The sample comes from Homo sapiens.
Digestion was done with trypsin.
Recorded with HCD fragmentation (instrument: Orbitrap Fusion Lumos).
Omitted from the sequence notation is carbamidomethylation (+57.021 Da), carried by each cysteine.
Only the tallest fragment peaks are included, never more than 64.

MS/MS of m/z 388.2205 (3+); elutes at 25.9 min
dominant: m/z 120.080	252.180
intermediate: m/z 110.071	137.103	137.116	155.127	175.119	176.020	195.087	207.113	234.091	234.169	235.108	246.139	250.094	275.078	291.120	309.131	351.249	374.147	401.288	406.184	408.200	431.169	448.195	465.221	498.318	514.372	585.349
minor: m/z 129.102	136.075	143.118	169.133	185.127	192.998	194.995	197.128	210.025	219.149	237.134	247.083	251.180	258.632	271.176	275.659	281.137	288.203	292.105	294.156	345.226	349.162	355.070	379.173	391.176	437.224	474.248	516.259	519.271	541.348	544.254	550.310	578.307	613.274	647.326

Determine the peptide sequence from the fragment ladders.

From precursor m/z 388.2205 and charge 3+, the neutral mass comes to 1161.640 Da.

y-ion series, C-terminus onward, starting at 19.018 (water plus a proton):
y1 155.127: +136.109 = K(+8.01)
y2 252.180: +97.053 = P
y3 351.249: +99.069 = V
y4 498.318: +147.069 = F
y5 585.349: +87.031 = S
Remaining mass between the last y ion and MH+: 577.30 = an unread stretch

b series, N-terminal residue first, counted from a proton (1.007):
b(n) 309.131: +308.124 = an unread stretch
b(n) 408.200: +99.069 = V
b(n) 465.221: +57.021 = G
b(n) 578.307: +113.086 = L/I

These steps get as far as <gap 308.124>VGLSFVPK(+8.01), leaving the gaps open. L stands for leucine or isoleucine, which have the same mass.

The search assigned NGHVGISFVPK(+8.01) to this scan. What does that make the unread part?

308.124 = NGH (calculated 308.123)
Whole peptide: calculated 1161.639 Da, measured 1161.640.

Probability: 99%
Fragment assignments: 110.071 [imm. H]; 120.080 [imm. F]; 137.116 [y1-H2O]; 155.127 [y1]; 169.133 [internal-VP-CO]; 195.087 [internal-GH]; 197.128 [internal-VP]; 207.113 [internal-SF-CO]; 234.169 [y2-H2O]; 235.108 [internal-SF]; 237.134 [internal-HV]; 252.180 [y2]; 281.137 [a3]; 291.120 [b3-H2O]; 292.105 [b3-NH3]; 294.156 [internal-GHV]; 309.131 [b3]; 351.249 [y3]; 391.176 [b4-NH3]; 408.200 [b4]; 437.224 [a5]; 448.195 [b5-NH3]; 465.221 [b5]; 498.318 [y4]; 550.310 [a6]; 578.307 [b6]; 585.349 [y5]; 647.326 [b7-H2O]